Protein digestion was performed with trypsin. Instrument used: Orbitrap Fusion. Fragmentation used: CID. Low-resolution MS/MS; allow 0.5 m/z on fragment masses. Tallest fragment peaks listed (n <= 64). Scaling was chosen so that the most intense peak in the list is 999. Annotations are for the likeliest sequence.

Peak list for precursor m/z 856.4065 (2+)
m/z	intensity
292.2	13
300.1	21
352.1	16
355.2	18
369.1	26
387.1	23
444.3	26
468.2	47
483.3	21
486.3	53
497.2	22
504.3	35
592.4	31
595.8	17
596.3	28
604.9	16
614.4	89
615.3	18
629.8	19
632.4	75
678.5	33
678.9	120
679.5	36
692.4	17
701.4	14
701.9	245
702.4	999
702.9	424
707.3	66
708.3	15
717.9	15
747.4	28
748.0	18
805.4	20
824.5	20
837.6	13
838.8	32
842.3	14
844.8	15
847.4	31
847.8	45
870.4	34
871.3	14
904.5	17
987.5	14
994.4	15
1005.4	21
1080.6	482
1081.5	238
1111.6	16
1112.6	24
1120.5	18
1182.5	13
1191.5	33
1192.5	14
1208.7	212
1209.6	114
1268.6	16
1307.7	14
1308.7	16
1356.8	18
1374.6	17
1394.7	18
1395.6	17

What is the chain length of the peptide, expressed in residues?
Residue count: 15.

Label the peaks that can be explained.
300.1  b3-H2O+
387.1  b4-H2O+
483.3  y8-H2O++
486.3  b5-H2O+
504.3  b5+
592.4  y5+
614.4  b6-H2O+
632.4  b6+
707.3  y6+
708.3  y6+ isotope
747.4  y13++
847.4  precursor-H2O++
870.4  y7+
871.3  y7+ isotope
1005.4  b9+
1080.6  y9+
1081.5  y9+ isotope
1191.5  y10-NH3+
1192.5  y10-NH3+ isotope
1208.7  y10+
1209.6  y10+ isotope

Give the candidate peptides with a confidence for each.
MSVSVQPLYDTMNAR
Confidence in the match: 99%